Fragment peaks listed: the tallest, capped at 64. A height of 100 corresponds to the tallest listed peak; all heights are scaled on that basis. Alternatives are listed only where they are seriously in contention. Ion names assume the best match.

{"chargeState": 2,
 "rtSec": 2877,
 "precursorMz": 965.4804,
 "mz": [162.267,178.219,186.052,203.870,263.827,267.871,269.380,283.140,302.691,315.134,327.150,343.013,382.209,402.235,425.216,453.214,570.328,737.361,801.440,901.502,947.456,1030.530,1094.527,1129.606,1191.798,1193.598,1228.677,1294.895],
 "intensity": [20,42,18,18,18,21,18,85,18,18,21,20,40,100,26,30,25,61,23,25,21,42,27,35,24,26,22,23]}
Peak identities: 402.235 y4, 947.456 y9, 1094.527 y10, 1193.598 y11, 453.214 b4, 737.361 b7, 1030.530 y10-CH4SO, 1129.606 y11-CH4SO, 425.216 a4, 283.140 int PAN, 382.209 int PANV
Possible peptides:
- [Gln->pyro-Glu]-QPFPANVVFNNGLM[Oxidation]PSAK (confidence 90%)
PTMs: cyclisation to pyroglutamate on the N-terminus and oxidation on M14
Formula: C88H132N22O25S
Calculated monoisotopic mass: 1928.9455 Da
Backbone bonds with an ion: 5 of 17
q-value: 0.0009
Precursor neutral mass: 1928.946 Da
Order not fixed by the main ion series: Q1-P4, A5-V7, N10-M14, P15-K18

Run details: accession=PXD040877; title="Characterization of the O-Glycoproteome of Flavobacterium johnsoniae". Source organism: Flavobacterium johnsoniae UW101. The sample: strain: UW101; extract: SDS-PAGE gel bands, trypsin digest. Proteins were cut into peptides with trypsin. Measured on Orbitrap Fusion Lumos.